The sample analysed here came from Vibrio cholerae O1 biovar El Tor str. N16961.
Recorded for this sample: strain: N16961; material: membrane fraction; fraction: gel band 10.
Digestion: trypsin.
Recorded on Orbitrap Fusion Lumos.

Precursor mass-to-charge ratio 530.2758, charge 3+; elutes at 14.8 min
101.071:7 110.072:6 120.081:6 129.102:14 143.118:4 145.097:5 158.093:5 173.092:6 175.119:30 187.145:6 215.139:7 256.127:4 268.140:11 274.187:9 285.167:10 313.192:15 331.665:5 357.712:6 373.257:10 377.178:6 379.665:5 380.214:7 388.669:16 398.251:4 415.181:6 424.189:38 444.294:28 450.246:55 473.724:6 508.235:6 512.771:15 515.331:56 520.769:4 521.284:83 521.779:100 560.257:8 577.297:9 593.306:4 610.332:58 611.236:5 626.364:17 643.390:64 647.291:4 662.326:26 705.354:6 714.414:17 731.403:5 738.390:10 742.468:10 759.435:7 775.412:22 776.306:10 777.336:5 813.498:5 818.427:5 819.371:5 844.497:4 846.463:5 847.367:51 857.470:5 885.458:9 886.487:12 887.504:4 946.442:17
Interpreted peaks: 175.119: y1+ +R, 274.187: y2+ +V, 373.257: y3+ +V, 444.294: y4+ +A, 515.331: y5+ +A, 643.390: y6+ +Q, 813.498: y8+ +AV, 560.257: b5+, 647.291: b6+ +S, 388.669: b7++ +E, 847.367: b8+ +A, 424.189: b8++, 946.442: b9+ +V, 473.724: b9++, 158.093: y1-NH3+, 626.364: y6-NH3+, 379.665: b7-H2O++, 415.181: b8-H2O++, 819.371: a8+, 101.071: imm(Q), 110.072: imm(H)
Suggested sequence: VHHDASEAVQAAVVR
Match probability: 0.99
Calculated mass: 1587.8118 Da | Share of listed intensity explained: 39% | Backbone bonds with an ion: 10 of 14 | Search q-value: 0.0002 | From protein: DNA-binding protein inhibitor Id-2-related protein (VC_1696, Q9KRE6) | Order not shown by the fragments: V1-A5
Further peaks fit a co-eluting peptide: QRLPDQFR, charge 2, m/z 530.29; its peaks: 285.167: b2+, 398.251: b3+, 450.246: y3+, 610.332: b5+, 662.326: y5+, 738.390: b6+, 775.412: y6+, 885.458: b7+